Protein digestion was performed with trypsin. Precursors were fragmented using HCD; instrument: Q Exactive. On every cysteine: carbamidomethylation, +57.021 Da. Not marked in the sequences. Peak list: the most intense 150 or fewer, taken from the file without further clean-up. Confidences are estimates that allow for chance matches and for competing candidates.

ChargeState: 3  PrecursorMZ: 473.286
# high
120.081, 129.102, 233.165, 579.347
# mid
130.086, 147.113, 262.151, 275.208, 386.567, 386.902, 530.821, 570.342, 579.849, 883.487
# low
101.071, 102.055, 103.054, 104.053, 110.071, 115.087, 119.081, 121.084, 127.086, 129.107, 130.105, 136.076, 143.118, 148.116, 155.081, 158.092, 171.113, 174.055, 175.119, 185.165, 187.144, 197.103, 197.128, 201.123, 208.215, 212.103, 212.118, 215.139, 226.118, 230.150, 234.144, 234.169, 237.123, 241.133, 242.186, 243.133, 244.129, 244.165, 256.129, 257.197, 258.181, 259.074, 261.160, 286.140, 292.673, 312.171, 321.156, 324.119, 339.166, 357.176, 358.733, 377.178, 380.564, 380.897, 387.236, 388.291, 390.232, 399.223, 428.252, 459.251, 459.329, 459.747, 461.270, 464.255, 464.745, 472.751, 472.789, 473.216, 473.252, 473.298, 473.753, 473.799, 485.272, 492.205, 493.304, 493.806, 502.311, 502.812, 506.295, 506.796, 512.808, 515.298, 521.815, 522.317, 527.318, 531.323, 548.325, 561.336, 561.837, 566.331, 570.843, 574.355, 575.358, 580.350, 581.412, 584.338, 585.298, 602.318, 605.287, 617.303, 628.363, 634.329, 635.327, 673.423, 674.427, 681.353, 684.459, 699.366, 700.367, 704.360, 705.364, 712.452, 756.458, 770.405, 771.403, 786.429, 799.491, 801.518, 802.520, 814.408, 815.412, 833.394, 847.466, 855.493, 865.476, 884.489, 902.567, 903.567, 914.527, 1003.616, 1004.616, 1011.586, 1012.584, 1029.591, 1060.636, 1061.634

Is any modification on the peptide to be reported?
Modifications to report: none.

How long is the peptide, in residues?
A total of 13 residues.

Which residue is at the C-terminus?
K, lysine.

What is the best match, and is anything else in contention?
FIPGTTKVDALKK, 0.99

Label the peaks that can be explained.
immonium F (120.081), immonium F 13C (121.084), PG-CO internal (127.086), y1-H2O (129.102), y1-NH3 (130.086), y1-H2O 13C (130.105), y1 (147.113), y1 13C (148.116), PG internal (155.081), TK internal (230.150), a2 (233.165), a2 13C (234.169), LK internal (242.186), PGT internal (256.129), y2-H2O (257.197), y2-NH3 (258.181), b2 (261.160), y2 (275.208), VDA internal (286.140), PGTT internal (357.176), y11(3+) (386.567), y11(3+) 13C (386.902), y11(3+) 13C2 (387.236), y3 (388.291), VDAL internal (399.223), DALK internal (428.252), y4 (459.329), PGTTK internal (485.272), y9-H2O(2+) (493.304), y9-H2O(2+) 13C (493.806), y9(2+) (502.311), y9(2+) 13C (502.812), y10-H2O(2+) (521.815), y10-H2O(2+) 13C (522.317), y10(2+) (530.821), y10(2+) 13C (531.323), y11-H2O(2+) (570.342), y11-H2O(2+) 13C (570.843), y5 (574.355), y5 13C (575.358), y11(2+) (579.347), y11(2+) 13C (579.849), y11(2+) 13C2 (580.350), PGTTKV internal (584.338), y6 (673.423), y6 13C (674.427), y7 (801.518), y7 13C (802.520), y8 (902.567), y8 13C (903.567), y9 (1003.616), y9 13C (1004.616), y10 (1060.636), y10 13C (1061.634)